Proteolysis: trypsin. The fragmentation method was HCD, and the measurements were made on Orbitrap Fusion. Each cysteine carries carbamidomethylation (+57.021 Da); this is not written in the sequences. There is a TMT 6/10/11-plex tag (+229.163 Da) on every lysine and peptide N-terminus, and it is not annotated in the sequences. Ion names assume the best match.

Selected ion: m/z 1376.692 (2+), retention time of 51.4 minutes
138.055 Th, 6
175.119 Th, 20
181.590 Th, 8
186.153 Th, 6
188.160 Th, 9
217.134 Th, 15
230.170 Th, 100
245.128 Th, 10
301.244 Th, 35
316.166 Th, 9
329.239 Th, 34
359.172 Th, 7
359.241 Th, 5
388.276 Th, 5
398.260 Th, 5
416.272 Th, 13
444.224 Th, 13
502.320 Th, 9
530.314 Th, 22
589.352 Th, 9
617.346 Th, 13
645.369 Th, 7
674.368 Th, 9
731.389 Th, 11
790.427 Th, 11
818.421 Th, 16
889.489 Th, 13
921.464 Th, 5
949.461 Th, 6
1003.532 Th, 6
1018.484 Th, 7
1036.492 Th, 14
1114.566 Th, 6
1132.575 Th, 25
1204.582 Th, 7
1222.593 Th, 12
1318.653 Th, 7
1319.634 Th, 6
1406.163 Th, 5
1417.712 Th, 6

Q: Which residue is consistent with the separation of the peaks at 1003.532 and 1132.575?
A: The residue mass of glutamate (E) is 129.043, which matches the gap of 129.043.

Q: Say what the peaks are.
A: 175.119 (y1); 217.134 (internal PF-CO); 230.170 (intact tag); 245.128 (internal PF); 301.244 (a1); 316.166 (internal PFA); 329.239 (b1); 359.172 (internal NPF); 359.241 (y3); 388.276 (a2); 398.260 (b2-H2O); 416.272 (b2); 444.224 (internal PFAQ); 502.320 (a3); 530.314 (b3); 589.352 (a4); 617.346 (b4); 645.369 (y6); 674.368 (b5); 731.389 (b6); 790.427 (a7); 818.421 (b7); 889.489 (y8); 921.464 (a8); 949.461 (b8); 1003.532 (y9); 1018.484 (b9-H2O); 1036.492 (b9); 1114.566 (y10-H2O); 1132.575 (y10); 1204.582 (b11-H2O); 1222.593 (b11); 1417.712 (y13)

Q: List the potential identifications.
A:
* VSNSGGSMSVSLVADENPFAQSALR: 99%

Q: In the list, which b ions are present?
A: b1, b2, b3, b4, b5, b6, b7, b8, b9 and b11.

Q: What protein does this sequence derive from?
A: Gelsolin (Gsn, Q68FP1), residues 301 to 325.

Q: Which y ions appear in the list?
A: y1, y3, y6, y8, y9, y10 and y13.